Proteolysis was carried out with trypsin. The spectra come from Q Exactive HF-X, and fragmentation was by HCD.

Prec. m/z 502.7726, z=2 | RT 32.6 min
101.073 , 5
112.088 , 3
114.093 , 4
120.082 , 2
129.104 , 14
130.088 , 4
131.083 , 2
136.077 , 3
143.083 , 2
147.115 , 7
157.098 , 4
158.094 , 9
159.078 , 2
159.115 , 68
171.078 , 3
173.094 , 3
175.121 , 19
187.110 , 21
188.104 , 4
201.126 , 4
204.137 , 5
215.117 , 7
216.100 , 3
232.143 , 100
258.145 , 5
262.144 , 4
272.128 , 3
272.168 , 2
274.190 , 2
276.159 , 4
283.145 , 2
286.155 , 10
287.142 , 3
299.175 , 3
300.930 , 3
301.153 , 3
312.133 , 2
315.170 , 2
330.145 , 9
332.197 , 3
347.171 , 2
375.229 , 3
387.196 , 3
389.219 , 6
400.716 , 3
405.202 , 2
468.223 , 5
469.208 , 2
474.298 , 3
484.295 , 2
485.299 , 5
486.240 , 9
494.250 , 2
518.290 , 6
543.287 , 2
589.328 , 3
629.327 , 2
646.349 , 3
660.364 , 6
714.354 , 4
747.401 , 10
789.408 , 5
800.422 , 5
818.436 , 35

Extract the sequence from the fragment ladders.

The precursor's neutral mass is 1003.531 Da, given m/z 502.7726 and charge 2+.

The y series is read from the C-terminus and starts from water plus a proton (19.018):
y1 147.115: +128.097 = K
y2 276.159: +129.044 = E
y3 405.202: +129.043 = E
y4 518.290: +113.088 = L/I
y5 646.349: +128.059 = Q
y6 747.401: +101.052 = T
y7 818.436: +71.035 = A
The whole peptide (MH+) lies 186.10 above the last y ion, matching a gap that fits S + V (order open)

The b series is read from the N-terminus and starts from a proton (1.007):
b2 187.110: +186.103 = a gap that fits S + V (order open)
b3 258.145: +71.035 = A

Reading, N- to C-terminus: <gap 186.103>ATQLEEK (unresolved stretches are given as masses). Any L could be I.

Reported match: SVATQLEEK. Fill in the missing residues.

Gap 186.103 -> SV (186.100)
The peptide's calculated mass is 1003.519 Da.

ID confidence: 0.99
Annotation:
y1	147.115
y2	276.159
y3	405.202
y4	518.290
y5	646.349
y6	747.401
y7	818.436
b2	187.110
b3	258.145
y1-H2O	129.104
y1-NH3	130.088
y3-H2O	387.196
y5-NH3	629.327
y7-H2O	800.422
y7-H2O 2+	400.716
a2	159.115
int. ATQ-H2O	283.145
int. ATQ	301.153
Q immonium	101.073